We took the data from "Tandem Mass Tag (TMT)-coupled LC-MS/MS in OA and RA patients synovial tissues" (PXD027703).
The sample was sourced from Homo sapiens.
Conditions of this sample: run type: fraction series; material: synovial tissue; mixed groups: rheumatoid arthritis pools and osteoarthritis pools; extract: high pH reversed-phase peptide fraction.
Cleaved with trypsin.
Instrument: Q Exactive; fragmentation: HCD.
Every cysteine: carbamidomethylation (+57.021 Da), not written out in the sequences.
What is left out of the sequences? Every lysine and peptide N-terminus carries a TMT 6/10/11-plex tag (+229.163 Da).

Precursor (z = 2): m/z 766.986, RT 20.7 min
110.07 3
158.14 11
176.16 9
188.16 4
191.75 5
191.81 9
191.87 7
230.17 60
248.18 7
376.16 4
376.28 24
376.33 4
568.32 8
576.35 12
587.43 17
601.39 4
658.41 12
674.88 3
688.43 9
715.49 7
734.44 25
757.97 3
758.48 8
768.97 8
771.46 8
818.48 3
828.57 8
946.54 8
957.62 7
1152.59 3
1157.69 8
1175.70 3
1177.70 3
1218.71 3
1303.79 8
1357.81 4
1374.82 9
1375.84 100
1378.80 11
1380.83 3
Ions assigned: 230.17 -> whole tag; 376.28 -> y1; 576.35 -> y3; 587.43 -> b1; 715.49 -> b2; 757.97 -> prec-18^2; 758.48 -> prec-17^2; 818.48 -> y5; 828.57 -> b3; 946.54 -> y6; 957.62 -> b4; 1157.69 -> b6
Best candidate: KQLEAEK (prob. 0.95)
PTMs: only the fixed ones
Elemental formula: C60[13C]12H124N13[15N]3O19
Organism: Homo sapiens
Neutral mass: 1531.957 Da
Order not shown by the fragments: A5-E6